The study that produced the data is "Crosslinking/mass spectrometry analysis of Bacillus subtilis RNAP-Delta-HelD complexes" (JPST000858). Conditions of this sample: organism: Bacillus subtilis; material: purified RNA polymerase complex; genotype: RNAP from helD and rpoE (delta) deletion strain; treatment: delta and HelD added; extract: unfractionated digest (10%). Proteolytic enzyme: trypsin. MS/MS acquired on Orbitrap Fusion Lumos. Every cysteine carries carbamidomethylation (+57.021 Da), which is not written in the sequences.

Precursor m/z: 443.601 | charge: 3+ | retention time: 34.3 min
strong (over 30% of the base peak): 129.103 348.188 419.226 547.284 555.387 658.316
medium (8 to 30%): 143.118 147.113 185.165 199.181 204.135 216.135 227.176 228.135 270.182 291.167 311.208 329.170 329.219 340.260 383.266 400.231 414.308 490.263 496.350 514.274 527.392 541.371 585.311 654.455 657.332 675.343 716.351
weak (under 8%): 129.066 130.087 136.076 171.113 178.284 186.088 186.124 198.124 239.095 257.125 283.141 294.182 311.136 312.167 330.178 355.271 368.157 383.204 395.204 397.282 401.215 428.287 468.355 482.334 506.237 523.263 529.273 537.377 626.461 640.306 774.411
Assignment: SKILIVQGAAGSGK
Confidence: very high, 99%
Competing matches: nothing close
Share of listed intensity explained: 72%
Cleavages seen: 11 of 13
Measured neutral mass: 1327.781 Da
Fragment assignments: 547.28 [y7], 555.39 [b5], 419.23 [y5], 348.19 [y4], 658.32 [y8-NH3], 129.10 [y1-H2O], 329.17 [y8-H2O^2], 204.14 [y2], 291.17 [y3], 675.34 [y8], 227.18 [internal IL], 216.14 [b2], 329.22 [b3], 654.46 [b6], 311.21 [b3-H2O], 490.26 [y6], 527.39 [a5], 657.33 [y8-H2O], 199.18 [internal IL-CO], 228.14 [internal VQ], 340.26 [internal ILI], 147.11 [y1], 468.36 [internal KILI], 626.46 [a6], 186.12 [y2-H2O], 355.27 [internal KIL], 330.18 [y4-H2O], 129.07 [internal GA], 774.41 [y9], 186.09 [internal QG], 529.27 [y7-H2O], 537.38 [b5-H2O], 257.13 [internal QGA], 130.09 [y1-NH3], 198.12 [b2-H2O], 401.22 [y5-H2O]